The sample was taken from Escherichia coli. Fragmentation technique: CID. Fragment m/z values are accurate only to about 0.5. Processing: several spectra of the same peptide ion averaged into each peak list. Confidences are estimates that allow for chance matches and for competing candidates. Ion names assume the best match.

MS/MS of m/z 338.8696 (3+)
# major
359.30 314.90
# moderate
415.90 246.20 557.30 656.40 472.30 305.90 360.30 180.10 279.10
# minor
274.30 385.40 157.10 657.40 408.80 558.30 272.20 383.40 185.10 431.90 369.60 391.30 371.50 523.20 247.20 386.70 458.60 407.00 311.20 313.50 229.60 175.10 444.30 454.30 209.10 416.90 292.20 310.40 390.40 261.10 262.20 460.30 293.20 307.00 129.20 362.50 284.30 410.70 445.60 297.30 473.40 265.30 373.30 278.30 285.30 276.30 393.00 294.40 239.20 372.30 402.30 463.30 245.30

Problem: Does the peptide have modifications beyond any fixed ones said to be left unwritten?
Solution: No, nothing to report.

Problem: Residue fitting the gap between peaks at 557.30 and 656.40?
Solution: The match is valine (V): gap 99.10, residue mass 99.07.

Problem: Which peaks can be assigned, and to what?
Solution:
| m/z | ion |
|---|---|
| 359.30 | y3 |
| 415.90 | y7^2+ |
| 246.20 | y2 |
| 557.30 | b5 |
| 656.40 | b6 |
| 472.30 | y8^2+ |
| 360.30 | y3 13C |
| 180.10 | y3^2+ |
| 279.10 | b5^2+ |
| 657.40 | b6 13C |
| 558.30 | b5 13C |
| 185.10 | b2 |
| 175.10 | y1 |

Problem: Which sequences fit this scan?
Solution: ALKDEVIAR (99%)

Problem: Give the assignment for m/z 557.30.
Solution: The m/z 557.30 peak is b5, meaning the first 5 residues (ALKDE), charge 1+.